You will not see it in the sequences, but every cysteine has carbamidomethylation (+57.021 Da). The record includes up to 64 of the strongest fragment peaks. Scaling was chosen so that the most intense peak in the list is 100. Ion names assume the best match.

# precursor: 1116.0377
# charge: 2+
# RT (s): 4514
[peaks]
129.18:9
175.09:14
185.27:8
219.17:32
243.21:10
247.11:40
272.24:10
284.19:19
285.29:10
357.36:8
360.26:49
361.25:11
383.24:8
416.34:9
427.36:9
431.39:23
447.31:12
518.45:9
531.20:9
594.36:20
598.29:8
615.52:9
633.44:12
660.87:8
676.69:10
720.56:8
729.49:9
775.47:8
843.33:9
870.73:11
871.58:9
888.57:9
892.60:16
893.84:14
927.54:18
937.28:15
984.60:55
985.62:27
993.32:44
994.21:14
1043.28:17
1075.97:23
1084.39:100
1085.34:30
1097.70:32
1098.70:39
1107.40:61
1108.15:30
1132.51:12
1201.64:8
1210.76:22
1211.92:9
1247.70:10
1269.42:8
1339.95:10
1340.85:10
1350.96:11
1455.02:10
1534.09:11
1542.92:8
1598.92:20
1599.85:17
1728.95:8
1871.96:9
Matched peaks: 284.19 -> y2; 431.39 -> y3; 594.36 -> y4; 870.73 -> y6; 927.54 -> y7; 984.60 -> y8; 1097.70 -> y9; 1210.76 -> y10; 1598.92 -> y14; 1871.96 -> y17; 993.32 -> y18 2+; 247.11 -> b2; 360.26 -> b3; 447.31 -> b4; 633.44 -> b6; 892.60 -> b9; 1247.70 -> b12; 129.18 -> y1-H2O; 219.17 -> a2; 1107.40 -> p-H2O 2+; 361.25 -> b3 M+1; 985.62 -> y8 M+1; 1211.92 -> y10 M+1; 1599.85 -> y14 M+1
Match: M[+15.9949]VLSGEGSDEILGGYLYFHK
How sure: firm, 99%
Lower-ranked matches: n/a
PTMs: oxidation on M1; Calculated mass: 2230.0616 Da; Error: -0.3 ppm; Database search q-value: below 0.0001; Precursor neutral mass: 2230.061 Da

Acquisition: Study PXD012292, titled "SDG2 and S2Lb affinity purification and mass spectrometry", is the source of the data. Material from Arabidopsis thaliana was analysed. For digestion, trypsin was used. Acquisition instrument: Orbitrap Fusion. MS2 resolution: low (0.5 m/z tolerance).